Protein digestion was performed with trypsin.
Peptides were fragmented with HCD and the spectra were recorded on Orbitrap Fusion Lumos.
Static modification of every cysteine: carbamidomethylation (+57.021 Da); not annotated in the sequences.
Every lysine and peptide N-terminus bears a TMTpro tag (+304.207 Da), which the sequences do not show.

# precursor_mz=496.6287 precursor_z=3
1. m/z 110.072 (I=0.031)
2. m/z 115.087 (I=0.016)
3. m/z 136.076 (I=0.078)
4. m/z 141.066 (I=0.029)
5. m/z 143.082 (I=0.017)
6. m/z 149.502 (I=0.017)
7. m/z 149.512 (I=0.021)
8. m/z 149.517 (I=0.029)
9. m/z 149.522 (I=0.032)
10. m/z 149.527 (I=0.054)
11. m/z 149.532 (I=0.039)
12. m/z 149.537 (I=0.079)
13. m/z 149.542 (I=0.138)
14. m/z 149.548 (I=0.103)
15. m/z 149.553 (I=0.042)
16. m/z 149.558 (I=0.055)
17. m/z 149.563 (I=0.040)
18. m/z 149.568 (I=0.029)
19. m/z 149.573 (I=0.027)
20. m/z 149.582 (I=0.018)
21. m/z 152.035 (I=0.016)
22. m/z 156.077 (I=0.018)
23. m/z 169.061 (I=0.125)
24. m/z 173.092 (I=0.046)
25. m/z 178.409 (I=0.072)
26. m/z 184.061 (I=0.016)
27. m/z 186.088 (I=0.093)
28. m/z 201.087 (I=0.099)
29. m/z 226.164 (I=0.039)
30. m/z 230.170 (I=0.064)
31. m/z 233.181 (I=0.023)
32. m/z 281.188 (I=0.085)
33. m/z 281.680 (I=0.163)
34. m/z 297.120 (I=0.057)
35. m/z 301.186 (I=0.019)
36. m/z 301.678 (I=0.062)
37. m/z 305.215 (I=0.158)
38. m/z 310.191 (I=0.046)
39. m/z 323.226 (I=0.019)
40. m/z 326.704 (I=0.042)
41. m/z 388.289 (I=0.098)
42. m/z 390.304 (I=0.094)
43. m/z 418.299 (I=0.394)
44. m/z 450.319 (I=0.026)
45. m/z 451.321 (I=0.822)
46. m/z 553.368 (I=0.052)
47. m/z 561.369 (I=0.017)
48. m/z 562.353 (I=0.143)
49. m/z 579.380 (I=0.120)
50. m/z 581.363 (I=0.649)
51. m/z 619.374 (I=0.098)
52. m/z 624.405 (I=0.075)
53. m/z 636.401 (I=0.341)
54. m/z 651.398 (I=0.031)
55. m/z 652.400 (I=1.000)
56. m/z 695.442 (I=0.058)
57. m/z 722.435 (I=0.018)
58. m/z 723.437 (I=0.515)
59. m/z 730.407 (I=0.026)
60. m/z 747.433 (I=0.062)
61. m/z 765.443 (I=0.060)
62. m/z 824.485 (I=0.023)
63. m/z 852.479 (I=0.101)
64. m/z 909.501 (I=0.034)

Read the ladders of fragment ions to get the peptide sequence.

Converting the precursor at m/z 496.6287 (3+) to neutral mass gives 1486.864 Da.

Beginning at water plus a proton (19.018), read the y ions from the C-terminus:
y1 451.321: +432.303 = K(+304.21)
y2 579.380: +128.059 = Q
y3 636.401: +57.021 = G
y4 765.443: +129.042 = E
From the last y ion to the intact peptide (MH+): 722.43 = residues not identified by this step

From the N-terminus, the b series, with one proton (1.007) as its origin:
b1 418.299: +417.292 = L/I with the terminal +304.21
b2 581.363: +163.064 = Y
b3 652.400: +71.037 = A
b4 723.437: +71.037 = A
b5 852.479: +129.042 = E
b6 909.501: +57.022 = G
Gap between the last b ion and the whole peptide (MH+, less water): 560.36 = a mass that would fit K(+304.21) + Q

The spectrum matches LYAAEGQK, whose calculated mass is 1486.864 Da. The ladders do not distinguish L from I.

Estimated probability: 0.99
Assigned peaks: 451.321 y1 +K; 226.164 y1++; 579.380 y2 +Q; 636.401 y3 +G; 765.443 y4 +E; 418.299 b1 +L; 581.363 b2 +Y; 652.400 b3 +A; 723.437 b4 +A; 852.479 b5 +E; 909.501 b6 +G; 561.369 y2-H2O; 562.353 y2-NH3; 281.680 y2-NH3++; 619.374 y3-NH3; 310.191 y3-NH3++; 747.433 y4-H2O; 390.304 a1; 553.368 a2; 624.405 a3; 695.442 a4; 824.485 a5; 115.087 int AA-CO; 143.082 int AA; 173.092 int AE-CO; 186.088 int GQ; 201.087 int AE; 136.076 imm. Y; 305.215 intact tag